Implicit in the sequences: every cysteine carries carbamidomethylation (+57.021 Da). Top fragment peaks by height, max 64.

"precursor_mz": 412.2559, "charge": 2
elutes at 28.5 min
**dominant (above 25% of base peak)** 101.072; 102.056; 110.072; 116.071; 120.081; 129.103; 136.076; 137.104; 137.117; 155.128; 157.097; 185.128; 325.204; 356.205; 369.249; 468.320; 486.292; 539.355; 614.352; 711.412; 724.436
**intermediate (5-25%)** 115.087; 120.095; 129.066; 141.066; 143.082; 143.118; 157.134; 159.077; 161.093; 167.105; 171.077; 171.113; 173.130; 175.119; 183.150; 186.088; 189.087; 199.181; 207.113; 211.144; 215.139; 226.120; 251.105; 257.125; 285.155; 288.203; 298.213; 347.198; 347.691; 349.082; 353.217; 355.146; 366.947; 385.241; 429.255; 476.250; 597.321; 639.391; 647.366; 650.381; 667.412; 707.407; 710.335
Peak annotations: y1+ at 185.13 | y5+ at 539.36 | immonium Q at 101.07 | y7+ at 724.44 | y3+ at 369.25 | y4+ at 468.32 | b2+ at 157.10 | a2+ at 129.10 | y7-NH3+ at 707.41 | b7+ at 639.39 | y2+ at 298.21 | b3+ at 285.16 | internal-GQA at 257.13 | y6-NH3+ at 650.38 | y6+ at 667.41
Top hit: VGQAVALR[Label:13C(6)15N(4)] (prob. 0.99)
Modified residues: a heavy SILAC label on R8
Molecular formula: C29[13C]6H64N8[15N]4O10
Calculated monoisotopic mass: 822.4951 Da
Error: +2.6 ppm
Explained intensity: 32%
Order taken from the database: none

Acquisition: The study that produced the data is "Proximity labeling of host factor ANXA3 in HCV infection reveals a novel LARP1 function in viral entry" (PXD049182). Recorded for this sample: organism: Homo sapiens; hepatitis C virus; strain: Huh7.5; material: cell lysate streptavidin pull-down; extract: biotinylated proteins, streptavidin enrichment, in-gel trypsin digest. Enzyme used for proteolysis: trypsin. Setup: Q Exactive, HCD.